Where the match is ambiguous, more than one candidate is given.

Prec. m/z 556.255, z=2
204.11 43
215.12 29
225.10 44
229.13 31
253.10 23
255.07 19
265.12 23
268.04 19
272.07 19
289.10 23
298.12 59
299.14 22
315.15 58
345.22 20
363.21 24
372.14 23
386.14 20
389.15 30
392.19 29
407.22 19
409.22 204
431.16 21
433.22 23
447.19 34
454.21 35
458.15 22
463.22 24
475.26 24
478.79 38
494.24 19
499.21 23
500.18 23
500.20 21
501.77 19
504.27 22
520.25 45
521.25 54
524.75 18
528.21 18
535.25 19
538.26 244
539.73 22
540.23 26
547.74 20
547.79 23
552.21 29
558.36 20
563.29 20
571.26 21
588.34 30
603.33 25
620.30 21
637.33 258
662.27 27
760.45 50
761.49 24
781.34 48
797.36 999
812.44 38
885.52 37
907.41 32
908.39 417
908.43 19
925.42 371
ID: WQC[Carbamidomethyl]VEYAR, 0.99
Theoretical neutral mass: 1110.4917 Da
Matched intensity: 73%
Precursor neutral mass: 1110.495 Da
Fragment ions: 409.22 y3, 538.26 y4, 637.33 y5, 797.36 y6, 925.42 y7, 463.22 y7(2+), 315.15 b2, 229.13 y2-NH3, 392.19 y3-NH3, 520.25 y4-H2O, 620.30 y5-NH3, 907.41 y7-H2O, 908.39 y7-NH3, 454.21 y7-H2O(2+), 298.12 b2-NH3, 458.15 b3-NH3, 447.19 a3, 547.74 parent-NH3(2+), 289.10 int(QC[Carbamidomethyl]), 389.15 int(C[Carbamidomethyl]VE), 552.21 int(C[Carbamidomethyl]VEY)

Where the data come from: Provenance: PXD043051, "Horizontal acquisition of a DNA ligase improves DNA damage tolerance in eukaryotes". The specimen is from Adineta vaga. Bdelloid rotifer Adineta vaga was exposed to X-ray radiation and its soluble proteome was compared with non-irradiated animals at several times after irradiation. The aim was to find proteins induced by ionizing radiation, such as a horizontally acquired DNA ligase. Soluble protein extraction by Dounce lysis, dialysis, FASP tryptic digestion, nanoUHPLC (C18 25 cm) on timsTOF Pro (Bruker) nanoLC-MS/MS. Peptides were generated by digestion with trypsin. What were the spectra measured on? timsTOF Pro.